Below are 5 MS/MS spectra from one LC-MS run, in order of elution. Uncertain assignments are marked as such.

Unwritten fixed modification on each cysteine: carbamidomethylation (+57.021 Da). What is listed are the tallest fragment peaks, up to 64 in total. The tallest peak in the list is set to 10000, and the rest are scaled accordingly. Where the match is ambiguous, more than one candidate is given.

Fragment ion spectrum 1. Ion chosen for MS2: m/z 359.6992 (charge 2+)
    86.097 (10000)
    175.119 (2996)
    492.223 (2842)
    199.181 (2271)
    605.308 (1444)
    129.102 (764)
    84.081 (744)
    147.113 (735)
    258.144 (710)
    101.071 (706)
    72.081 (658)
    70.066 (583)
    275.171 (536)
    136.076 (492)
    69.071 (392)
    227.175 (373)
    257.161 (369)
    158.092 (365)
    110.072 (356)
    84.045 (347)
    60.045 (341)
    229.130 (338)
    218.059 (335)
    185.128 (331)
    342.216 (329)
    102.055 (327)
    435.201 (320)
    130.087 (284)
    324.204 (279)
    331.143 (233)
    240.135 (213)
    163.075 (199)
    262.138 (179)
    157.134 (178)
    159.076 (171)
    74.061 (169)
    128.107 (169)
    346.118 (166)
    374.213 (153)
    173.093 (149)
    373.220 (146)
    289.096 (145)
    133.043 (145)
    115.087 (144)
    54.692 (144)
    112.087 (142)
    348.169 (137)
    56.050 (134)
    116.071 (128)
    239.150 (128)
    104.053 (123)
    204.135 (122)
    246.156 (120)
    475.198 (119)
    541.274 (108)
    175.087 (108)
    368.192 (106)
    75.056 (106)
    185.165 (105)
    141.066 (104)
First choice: IACGLGK
Chance of being right: 0.45
Matched peaks:
    86.097 (10000) = imm L/I
    175.119 (2996) = unassigned
    492.223 (2842) = unassigned
    199.181 (2271) = unassigned
    605.308 (1444) = y6
    129.102 (764) = y1-H2O
    84.081 (744) = imm K-NH3
    147.113 (735) = y1
    258.144 (710) = unassigned
    101.071 (706) = unassigned
    72.081 (658) = unassigned
    70.066 (583) = unassigned
    275.171 (536) = unassigned
    136.076 (492) = unassigned
    69.071 (392) = unassigned
    227.175 (373) = unassigned
    257.161 (369) = unassigned
    158.092 (365) = unassigned
    110.072 (356) = unassigned
    84.045 (347) = unassigned
    60.045 (341) = unassigned
    229.130 (338) = unassigned
    218.059 (335) = unassigned
    185.128 (331) = b2
    342.216 (329) = unassigned
    102.055 (327) = unassigned
    435.201 (320) = unassigned
    130.087 (284) = y1-NH3
    324.204 (279) = unassigned
    331.143 (233) = internal CGL
    240.135 (213) = unassigned
    163.075 (199) = unassigned
    262.138 (179) = unassigned
    157.134 (178) = a2
    159.076 (171) = unassigned
    74.061 (169) = unassigned
    128.107 (169) = unassigned
    346.118 (166) = unassigned
    374.213 (153) = unassigned
    173.093 (149) = unassigned
    373.220 (146) = unassigned
    289.096 (145) = internal ACG
    133.043 (145) = imm C(cam)
    115.087 (144) = unassigned
    54.692 (144) = unassigned
    112.087 (142) = unassigned
    348.169 (137) = unassigned
    56.050 (134) = unassigned
    116.071 (128) = unassigned
    239.150 (128) = unassigned
    104.053 (123) = unassigned
    204.135 (122) = y2
    246.156 (120) = unassigned
    475.198 (119) = unassigned
    541.274 (108) = unassigned
    175.087 (108) = unassigned
    368.192 (106) = unassigned
    75.056 (106) = unassigned
    185.165 (105) = unassigned
    141.066 (104) = unassigned

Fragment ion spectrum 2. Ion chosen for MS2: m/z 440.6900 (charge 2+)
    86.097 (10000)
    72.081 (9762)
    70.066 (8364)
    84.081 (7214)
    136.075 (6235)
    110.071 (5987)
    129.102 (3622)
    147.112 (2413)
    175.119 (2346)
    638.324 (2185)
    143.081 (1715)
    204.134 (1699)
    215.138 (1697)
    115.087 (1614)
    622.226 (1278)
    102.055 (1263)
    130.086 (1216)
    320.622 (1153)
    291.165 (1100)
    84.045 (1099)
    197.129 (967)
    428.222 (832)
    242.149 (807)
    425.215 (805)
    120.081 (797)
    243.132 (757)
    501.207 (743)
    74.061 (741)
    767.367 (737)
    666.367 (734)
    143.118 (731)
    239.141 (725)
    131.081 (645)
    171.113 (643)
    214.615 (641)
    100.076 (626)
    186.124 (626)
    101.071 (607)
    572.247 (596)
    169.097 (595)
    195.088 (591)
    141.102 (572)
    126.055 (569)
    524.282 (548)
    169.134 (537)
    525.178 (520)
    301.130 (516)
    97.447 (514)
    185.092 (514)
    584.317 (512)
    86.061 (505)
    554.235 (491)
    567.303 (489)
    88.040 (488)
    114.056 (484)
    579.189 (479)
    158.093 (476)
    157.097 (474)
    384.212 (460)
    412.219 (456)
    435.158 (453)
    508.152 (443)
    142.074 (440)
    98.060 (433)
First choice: no peptide assigned

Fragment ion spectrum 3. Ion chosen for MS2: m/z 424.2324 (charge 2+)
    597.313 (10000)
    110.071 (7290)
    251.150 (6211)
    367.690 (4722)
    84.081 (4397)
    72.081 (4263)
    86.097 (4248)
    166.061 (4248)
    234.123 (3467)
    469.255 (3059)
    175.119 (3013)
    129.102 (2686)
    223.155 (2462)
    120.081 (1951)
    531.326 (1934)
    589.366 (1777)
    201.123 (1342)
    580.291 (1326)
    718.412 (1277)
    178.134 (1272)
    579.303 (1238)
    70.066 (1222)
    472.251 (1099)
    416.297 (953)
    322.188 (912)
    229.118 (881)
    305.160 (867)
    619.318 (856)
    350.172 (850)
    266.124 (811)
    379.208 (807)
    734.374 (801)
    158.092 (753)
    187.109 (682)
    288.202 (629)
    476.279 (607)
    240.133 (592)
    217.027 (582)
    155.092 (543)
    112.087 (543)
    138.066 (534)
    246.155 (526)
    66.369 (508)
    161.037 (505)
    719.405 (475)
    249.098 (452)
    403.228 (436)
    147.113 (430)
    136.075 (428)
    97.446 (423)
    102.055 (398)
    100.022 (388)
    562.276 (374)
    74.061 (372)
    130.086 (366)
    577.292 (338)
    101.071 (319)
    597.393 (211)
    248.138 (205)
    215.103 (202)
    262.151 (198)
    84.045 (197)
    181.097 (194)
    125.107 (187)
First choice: no reliable match

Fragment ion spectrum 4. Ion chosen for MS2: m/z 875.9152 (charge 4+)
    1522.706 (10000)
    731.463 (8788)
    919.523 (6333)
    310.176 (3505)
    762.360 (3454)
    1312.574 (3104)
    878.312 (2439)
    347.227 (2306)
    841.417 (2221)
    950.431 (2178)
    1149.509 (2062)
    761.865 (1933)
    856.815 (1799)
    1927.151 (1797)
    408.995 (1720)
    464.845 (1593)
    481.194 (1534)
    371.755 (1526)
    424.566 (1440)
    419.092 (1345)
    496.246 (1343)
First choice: unidentified

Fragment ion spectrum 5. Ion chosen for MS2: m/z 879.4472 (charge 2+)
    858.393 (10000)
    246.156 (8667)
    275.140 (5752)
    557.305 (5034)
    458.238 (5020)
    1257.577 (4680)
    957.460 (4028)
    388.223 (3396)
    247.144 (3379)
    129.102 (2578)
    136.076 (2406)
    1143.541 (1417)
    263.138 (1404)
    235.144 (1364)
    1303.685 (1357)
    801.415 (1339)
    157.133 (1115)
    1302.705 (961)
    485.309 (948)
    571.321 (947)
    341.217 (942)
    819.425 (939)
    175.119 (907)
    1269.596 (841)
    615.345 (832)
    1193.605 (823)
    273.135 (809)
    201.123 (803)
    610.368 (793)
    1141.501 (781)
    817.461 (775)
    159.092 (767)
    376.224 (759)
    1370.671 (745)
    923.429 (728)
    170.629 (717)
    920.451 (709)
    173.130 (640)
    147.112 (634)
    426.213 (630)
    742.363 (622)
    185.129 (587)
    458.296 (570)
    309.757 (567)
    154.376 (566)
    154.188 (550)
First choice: no reliable match

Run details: The sample material stems from Mus musculus. Sample details: material: whole brain lysate immunoprecipitate; treatment: anti-Gαo IP, GTPγS; dose: 100 µM nucleotide; extract: gel plug in-gel tryptic digest. The peptides result from digestion with trypsin. The spectra come from Q Exactive Plus, and fragmentation was by HCD.